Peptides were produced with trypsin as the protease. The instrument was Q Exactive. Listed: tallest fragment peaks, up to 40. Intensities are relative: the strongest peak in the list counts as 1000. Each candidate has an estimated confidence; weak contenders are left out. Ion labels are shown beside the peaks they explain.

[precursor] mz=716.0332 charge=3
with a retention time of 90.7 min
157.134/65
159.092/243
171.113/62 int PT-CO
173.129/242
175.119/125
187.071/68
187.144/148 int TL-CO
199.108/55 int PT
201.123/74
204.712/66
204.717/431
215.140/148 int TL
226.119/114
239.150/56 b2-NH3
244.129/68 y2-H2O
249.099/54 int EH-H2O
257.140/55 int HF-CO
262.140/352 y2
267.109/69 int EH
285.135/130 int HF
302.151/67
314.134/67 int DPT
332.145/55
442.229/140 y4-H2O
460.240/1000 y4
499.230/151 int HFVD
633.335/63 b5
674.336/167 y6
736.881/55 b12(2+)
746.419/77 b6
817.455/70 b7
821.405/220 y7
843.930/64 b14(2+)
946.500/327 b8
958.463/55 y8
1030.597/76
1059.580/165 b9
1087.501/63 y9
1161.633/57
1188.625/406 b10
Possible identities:
- VREFTLAEIEHFVDPTDK 0.99
PTMs: none; Monoisotopic mass: 2145.0742 Da; Backbone bonds with an ion: 10 of 17; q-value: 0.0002